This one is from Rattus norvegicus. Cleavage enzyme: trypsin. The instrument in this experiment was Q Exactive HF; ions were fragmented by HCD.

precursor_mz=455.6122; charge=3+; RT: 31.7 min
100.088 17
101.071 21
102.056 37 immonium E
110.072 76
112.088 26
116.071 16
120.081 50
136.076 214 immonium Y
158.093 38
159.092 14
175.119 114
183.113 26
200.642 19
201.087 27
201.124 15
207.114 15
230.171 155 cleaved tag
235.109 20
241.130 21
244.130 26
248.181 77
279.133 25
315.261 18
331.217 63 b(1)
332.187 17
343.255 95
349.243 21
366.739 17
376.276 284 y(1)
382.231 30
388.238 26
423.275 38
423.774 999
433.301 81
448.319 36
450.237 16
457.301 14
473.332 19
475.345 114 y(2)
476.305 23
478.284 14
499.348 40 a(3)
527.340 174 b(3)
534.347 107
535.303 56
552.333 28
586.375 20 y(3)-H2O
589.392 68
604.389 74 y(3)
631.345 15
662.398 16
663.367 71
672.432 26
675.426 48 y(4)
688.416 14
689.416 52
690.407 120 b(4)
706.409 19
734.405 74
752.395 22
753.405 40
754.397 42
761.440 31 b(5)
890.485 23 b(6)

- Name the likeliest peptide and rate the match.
  (tmt)-TPVYAEVK(tmt) 99%